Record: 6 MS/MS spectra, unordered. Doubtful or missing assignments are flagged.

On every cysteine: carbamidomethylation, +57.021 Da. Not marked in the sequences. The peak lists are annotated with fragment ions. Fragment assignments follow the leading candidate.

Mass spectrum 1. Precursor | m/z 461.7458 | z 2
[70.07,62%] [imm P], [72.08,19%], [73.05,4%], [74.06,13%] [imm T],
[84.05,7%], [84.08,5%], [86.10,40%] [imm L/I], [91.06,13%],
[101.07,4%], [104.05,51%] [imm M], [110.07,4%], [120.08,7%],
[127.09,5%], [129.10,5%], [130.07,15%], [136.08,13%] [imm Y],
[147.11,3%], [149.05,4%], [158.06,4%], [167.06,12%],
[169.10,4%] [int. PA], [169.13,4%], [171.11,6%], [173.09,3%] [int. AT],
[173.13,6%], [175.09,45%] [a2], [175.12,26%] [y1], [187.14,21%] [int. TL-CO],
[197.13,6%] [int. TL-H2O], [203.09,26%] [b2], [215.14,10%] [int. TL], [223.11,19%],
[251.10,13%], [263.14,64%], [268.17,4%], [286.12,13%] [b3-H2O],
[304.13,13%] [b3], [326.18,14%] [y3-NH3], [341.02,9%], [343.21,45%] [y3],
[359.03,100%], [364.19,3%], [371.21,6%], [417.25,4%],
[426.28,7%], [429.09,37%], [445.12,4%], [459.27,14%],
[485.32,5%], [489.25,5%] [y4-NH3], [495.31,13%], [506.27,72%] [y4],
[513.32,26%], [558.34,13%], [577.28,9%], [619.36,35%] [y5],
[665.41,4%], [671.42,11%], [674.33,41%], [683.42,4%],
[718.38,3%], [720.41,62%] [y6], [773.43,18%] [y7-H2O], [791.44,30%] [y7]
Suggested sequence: MATLYPAR
Probability correct: 95%
Mods: none
Cleavages seen: 6 of 7

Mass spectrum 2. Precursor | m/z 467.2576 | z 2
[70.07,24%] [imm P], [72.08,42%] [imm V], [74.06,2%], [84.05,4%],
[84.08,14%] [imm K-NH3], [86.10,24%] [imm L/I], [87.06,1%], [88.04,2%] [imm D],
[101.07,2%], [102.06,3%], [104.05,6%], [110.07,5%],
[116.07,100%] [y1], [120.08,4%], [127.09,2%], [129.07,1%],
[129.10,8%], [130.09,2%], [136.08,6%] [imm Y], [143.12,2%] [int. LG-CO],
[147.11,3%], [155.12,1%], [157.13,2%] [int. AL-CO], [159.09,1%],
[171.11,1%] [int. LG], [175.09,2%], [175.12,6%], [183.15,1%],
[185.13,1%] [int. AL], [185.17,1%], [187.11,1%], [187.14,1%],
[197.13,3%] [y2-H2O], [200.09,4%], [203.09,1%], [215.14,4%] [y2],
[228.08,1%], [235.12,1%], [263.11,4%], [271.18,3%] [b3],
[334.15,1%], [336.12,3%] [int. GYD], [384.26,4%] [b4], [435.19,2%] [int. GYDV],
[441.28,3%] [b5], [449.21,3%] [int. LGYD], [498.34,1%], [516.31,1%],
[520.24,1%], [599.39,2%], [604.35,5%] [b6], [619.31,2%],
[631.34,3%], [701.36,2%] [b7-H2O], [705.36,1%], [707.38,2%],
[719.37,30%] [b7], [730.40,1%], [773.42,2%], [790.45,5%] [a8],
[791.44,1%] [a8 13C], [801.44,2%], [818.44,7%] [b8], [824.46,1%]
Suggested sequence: KAALGYDVP
Probability correct: 80%

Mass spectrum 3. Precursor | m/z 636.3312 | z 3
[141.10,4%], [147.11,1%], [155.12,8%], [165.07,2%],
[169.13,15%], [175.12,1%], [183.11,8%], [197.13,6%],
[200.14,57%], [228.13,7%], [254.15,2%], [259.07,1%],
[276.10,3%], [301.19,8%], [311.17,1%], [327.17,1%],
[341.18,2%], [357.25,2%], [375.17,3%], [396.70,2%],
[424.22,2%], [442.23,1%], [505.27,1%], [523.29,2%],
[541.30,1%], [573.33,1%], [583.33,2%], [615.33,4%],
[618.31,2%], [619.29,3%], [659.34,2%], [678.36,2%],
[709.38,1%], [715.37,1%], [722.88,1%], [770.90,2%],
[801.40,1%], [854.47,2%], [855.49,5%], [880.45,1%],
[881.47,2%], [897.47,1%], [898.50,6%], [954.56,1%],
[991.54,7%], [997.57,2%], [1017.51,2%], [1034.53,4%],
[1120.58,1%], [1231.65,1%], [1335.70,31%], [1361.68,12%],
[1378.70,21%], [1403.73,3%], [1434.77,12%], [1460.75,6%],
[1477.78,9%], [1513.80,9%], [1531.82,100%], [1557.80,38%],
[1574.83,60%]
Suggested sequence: no confident match

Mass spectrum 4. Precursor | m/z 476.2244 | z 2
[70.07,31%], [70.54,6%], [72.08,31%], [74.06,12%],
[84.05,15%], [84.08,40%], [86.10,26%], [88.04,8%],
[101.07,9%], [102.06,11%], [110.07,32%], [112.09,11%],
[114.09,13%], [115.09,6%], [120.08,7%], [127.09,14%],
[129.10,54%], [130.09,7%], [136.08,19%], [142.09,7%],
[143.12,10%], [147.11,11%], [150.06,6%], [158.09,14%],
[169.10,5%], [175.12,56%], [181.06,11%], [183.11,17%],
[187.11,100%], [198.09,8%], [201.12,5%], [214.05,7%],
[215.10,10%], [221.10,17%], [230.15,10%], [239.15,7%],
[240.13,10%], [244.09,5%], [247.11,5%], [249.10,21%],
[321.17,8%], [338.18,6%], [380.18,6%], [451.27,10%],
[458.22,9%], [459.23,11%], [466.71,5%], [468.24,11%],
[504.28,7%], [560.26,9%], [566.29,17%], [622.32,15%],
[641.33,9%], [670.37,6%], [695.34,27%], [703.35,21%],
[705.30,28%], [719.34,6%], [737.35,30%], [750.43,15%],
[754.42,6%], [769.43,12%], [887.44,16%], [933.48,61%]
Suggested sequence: none found

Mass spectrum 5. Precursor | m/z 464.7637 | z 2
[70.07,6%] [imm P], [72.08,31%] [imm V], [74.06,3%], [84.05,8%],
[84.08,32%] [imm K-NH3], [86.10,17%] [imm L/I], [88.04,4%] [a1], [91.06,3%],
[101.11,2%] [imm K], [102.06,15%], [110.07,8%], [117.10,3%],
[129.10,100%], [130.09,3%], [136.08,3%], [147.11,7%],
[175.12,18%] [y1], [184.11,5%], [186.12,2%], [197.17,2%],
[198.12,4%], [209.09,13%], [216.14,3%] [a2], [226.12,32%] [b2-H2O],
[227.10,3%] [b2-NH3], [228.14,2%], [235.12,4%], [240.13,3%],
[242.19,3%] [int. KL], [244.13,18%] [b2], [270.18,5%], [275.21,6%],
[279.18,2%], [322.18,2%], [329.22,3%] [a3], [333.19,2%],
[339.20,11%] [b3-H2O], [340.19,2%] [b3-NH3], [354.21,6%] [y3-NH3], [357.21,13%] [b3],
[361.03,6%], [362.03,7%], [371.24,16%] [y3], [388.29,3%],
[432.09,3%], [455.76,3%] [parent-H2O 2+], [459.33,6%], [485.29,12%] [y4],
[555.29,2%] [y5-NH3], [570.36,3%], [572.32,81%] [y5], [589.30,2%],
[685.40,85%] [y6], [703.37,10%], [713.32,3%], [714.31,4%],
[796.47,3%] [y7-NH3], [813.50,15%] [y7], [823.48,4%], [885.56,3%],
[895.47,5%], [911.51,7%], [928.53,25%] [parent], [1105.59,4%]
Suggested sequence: DKLSNPVR
Probability correct: 95%
Mods: none
Cleavages seen: 6 of 7
Protein's organism: Enterobacter cloacae

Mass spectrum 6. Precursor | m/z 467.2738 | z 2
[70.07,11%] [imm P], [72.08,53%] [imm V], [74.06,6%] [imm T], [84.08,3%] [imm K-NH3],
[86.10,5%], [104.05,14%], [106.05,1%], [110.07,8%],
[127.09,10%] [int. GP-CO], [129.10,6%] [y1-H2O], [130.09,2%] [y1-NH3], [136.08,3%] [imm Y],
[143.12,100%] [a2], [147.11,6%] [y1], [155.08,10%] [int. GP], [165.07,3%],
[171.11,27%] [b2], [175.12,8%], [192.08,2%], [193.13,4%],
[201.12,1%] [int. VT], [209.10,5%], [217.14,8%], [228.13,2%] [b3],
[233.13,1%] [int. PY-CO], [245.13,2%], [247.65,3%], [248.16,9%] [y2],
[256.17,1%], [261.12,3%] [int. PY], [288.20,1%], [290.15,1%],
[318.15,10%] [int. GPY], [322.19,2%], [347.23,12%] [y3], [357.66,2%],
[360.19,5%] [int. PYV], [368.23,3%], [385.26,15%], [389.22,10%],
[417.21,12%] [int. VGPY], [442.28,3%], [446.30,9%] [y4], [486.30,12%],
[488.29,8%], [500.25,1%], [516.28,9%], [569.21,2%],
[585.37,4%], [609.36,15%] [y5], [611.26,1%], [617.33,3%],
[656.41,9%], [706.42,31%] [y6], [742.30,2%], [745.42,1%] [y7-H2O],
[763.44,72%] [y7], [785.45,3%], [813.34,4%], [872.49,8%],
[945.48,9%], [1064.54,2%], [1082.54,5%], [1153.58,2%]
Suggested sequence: AVGPYVVTK
Probability correct: 98%
Mods: none
Cleavages seen: 7 of 8

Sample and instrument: The sample material stems from Enterobacter cloacae. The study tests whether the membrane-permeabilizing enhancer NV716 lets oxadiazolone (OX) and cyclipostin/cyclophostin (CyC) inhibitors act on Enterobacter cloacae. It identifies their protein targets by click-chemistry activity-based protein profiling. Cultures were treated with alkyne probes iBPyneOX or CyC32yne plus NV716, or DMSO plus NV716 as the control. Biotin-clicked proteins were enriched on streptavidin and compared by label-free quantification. Peptides were generated by digestion with trypsin. Source instrument: Q Exactive Plus. The peak lists were processed by MaxQuant, which moves fragments of known charge to their 1+ m/z.